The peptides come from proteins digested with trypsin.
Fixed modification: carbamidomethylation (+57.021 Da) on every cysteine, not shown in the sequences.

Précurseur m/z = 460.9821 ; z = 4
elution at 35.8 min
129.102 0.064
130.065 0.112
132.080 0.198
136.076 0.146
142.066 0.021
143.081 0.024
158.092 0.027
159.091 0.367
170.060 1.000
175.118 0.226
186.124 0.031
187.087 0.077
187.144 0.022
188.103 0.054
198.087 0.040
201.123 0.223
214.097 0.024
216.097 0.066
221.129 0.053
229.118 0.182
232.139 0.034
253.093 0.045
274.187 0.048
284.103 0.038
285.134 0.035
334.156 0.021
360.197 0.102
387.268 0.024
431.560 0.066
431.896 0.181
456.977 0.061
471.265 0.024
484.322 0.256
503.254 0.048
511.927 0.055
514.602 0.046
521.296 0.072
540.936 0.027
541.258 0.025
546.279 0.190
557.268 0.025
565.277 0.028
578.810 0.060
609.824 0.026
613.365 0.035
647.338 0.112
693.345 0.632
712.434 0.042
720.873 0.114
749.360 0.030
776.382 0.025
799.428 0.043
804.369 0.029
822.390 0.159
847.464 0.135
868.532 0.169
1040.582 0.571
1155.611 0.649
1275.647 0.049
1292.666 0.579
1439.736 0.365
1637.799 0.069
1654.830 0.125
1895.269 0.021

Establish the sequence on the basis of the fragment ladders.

With m/z 460.9821 and charge 4+, the precursor has a neutral mass of 1839.899 Da.

y series, C-terminal end first, starting from the mass of water plus a proton (19.018):
y1 175.118: +156.100 = R
y2 274.187: +99.069 = V
y3 387.268: +113.081 = L/I
y4 484.322: +97.054 = P
y5 613.365: +129.043 = E
y6 712.434: +99.069 = V
y7 868.532: +156.098 = R
y9 1040.582: +172.050 = possibly D + G
y10 1155.611: +115.029 = D
y11 1292.666: +137.055 = H
y12 1439.736: +147.070 = F
y14 1654.830: +215.094 = possibly N + T, or Q + S
What is left from the last y ion to MH+: 186.08 = W

These singly charged ions give only part of the sequence: W<gap 215.094>FHD<gap 172.050>RVEPLVR. Each L may be isoleucine.

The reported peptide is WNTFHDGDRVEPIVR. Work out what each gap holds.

NT accounts for the 215.094 gap (calc. 215.091).
GD accounts for the 172.050 gap (calc. 172.048).
Calculated mass 1839.902 Da; observed 1839.899 Da.

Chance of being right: 0.99
Interpreted peaks: y1-17 158.092; immonium W 159.091; y1 175.118; internal NT-28 188.103; internal NT-18 198.087; internal VE-28 201.123; internal NT 216.097; internal VE 229.118; internal HD 253.093; y2 274.187; b2-17 284.103; internal FH 285.134; y3 387.268; y11^3+ 431.560; y4 484.322; y5 613.365; y6 712.434; y7 868.532; y9 1040.582; y10 1155.611; y11-17 1275.647; y11 1292.666; y12 1439.736; y14-17 1637.799; y14 1654.830